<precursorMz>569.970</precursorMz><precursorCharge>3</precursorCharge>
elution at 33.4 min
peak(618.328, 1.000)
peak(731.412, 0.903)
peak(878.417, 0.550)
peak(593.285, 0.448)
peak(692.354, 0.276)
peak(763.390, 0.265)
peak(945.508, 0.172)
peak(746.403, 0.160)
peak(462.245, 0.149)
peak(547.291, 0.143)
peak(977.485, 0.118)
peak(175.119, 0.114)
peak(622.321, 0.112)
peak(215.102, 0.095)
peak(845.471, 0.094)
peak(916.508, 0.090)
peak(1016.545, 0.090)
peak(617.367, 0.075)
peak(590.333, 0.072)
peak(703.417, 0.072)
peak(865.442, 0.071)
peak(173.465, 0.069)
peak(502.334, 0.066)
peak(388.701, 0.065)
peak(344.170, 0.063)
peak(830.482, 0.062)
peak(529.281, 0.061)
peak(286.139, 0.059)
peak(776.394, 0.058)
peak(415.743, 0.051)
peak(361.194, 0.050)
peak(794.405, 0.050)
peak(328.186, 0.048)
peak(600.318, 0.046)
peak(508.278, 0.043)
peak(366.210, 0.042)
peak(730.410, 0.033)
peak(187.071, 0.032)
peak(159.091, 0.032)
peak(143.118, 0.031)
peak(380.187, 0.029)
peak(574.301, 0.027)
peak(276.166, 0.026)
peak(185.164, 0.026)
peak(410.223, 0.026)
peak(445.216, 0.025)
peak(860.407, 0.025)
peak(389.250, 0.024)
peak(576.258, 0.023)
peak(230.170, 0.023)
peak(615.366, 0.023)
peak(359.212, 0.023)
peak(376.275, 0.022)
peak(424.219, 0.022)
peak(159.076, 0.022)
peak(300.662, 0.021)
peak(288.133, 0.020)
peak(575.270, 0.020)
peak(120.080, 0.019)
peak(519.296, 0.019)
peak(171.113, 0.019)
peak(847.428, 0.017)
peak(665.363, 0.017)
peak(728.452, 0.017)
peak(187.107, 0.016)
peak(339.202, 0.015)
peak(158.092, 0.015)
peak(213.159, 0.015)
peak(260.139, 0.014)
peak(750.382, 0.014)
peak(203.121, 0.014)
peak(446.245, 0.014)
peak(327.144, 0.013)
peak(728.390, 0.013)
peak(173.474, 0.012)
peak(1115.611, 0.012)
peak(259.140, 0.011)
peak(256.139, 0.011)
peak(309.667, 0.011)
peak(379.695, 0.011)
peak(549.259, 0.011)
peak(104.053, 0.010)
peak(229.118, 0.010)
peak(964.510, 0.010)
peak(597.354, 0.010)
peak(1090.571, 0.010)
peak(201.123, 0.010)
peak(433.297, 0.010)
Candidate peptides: {"[TMT6plex]-ESTALVDAVMTWR": "confident, 99%"}
Modified residues: a TMT 6/10/11-plex tag on the N-terminus
Share of listed intensity explained: 77%
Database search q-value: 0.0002
Protein: Ubiquitin-like modifier-activating enzyme ATG7 (CTHT_0052280, G0SDM2)
Position in protein: 164-176
Neutral mass: 1706.888 Da
Residues the ladder does not order: none
What each peak is: 175.119 -> y1 +R, 361.194 -> y2 +W, 462.245 -> y3 +T, 593.285 -> y4 +M, 692.354 -> y5 +V, 763.390 -> y6 +A, 878.417 -> y7 +D, 977.485 -> y8 +V, 1090.571 -> y9 +L, 359.212 -> b1 +[TMT6plex]-E, 446.245 -> b2 +S, 547.291 -> b3 +T, 618.328 -> b4 +A, 731.412 -> b5 +L, 830.482 -> b6 +V, 945.508 -> b7 +D, 1016.545 -> b8 +A, 1115.611 -> b9 +V, 158.092 -> y1-NH3, 344.170 -> y2-NH3, 445.216 -> y3-NH3, 575.270 -> y4-H2O, 576.258 -> y4-NH3, 860.407 -> y7-H2O, 529.281 -> b3-H2O, 600.318 -> b4-H2O, 519.296 -> a3, 590.333 -> a4, 703.417 -> a5, 143.118 -> AV-CO internal, 159.076 -> DA-CO internal, 171.113 -> AV internal, 185.164 -> LV-CO internal, 187.071 -> DA internal, 187.107 -> VD-CO internal, 213.159 -> LV internal, 215.102 -> VD internal, 260.139 -> TW-CO internal, 286.139 -> VDA internal, 288.133 -> TW internal, 328.186 -> LVD internal, 104.053 -> imm M, 159.091 -> imm W, 230.170 -> whole tag
Probably co-isolated: [TMT6plex]-MFNATAVEDLITR (3+, m/z 570.64): 276.166 -> y2, 389.250 -> y3, 502.334 -> y4, 508.278 -> b2, 622.321 -> b3, 746.403 -> y6, 794.405 -> b5, 845.471 -> y7, 865.442 -> b6, 916.508 -> y8, 964.510 -> b7

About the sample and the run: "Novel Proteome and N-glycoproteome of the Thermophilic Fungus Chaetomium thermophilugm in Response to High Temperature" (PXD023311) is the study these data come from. The sample under study is from Thermochaetoides thermophila. Experimental condition: strain: CGMCC 3.17990; material: mycelium; medium: CCM medium; time: 3 days growth; temperature: 30, 50 and 55 °C mixed in one TMT set; fraction: 9. The peptides result from digestion with trypsin. Instrument used: Q Exactive Plus. Fragmentation used: HCD.